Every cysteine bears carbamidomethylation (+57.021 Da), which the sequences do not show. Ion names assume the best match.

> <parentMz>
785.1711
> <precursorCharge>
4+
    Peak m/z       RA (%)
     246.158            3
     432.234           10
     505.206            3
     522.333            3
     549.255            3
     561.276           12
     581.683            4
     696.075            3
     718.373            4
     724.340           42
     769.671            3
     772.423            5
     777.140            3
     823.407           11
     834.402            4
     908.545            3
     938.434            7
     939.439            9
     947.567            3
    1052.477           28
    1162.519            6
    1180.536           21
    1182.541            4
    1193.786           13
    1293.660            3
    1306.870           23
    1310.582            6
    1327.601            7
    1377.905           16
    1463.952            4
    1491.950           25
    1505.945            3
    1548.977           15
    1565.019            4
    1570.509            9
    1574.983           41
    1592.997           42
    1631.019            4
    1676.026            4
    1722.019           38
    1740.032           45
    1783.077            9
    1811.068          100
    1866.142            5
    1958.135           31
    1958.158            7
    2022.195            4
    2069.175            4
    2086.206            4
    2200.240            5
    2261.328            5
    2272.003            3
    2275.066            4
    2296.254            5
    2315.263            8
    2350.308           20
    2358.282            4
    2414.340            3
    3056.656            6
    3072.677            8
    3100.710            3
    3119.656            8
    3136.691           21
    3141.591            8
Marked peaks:
y2 246.158
y3 432.234
internal FQND 505.206
y4 561.276
b18^3 696.075
y5 724.340
b20^3 772.423
y6 823.407
y7 938.434
y8 1052.477
y9-H2O 1162.519
y9 1180.536
b10 1193.786
b11 1306.870
y10-NH3 1310.582
y10 1327.601
b12 1377.905
a13 1463.952
b13 1491.950
b14-H2O 1574.983
b14 1592.997
b15-CH4SO 1676.026
b15-H2O 1722.019
b15 1740.032
a16 1783.077
b16 1811.068
b17 1958.135
b18-CH4SO 2022.195
b18-NH3 2069.175
b18 2086.206
b19 2200.240
b20 2315.263
b21 2414.340
Likeliest peptide: ARLPLRLFLIIANTM[Oxidation]AFQNDVYEWAR, strong / ARLPLRIFLIIANTM[Oxidation]AFQNDVYEWAR, very weak
I/L variants: identical fragment masses.
PTMs: oxidation on M15
Monoisotopic mass: 3136.6644 Da
Backbone bonds with an ion: 15 of 25
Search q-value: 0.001
Order not shown by the fragments: A1-I10, A25-R26

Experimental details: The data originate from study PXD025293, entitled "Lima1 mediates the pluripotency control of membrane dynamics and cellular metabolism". This one is from Mus musculus. Experimental condition: treatment: proximity-dependent biotinylation of Lima1 interactors; extract: anti-biotin antibody enrichment of biotinylated peptides. Protein digestion was performed with trypsin. The peptides were measured on timsTOF Pro. Where isotope peaks gave a fragment's charge, it was converted to its singly charged m/z.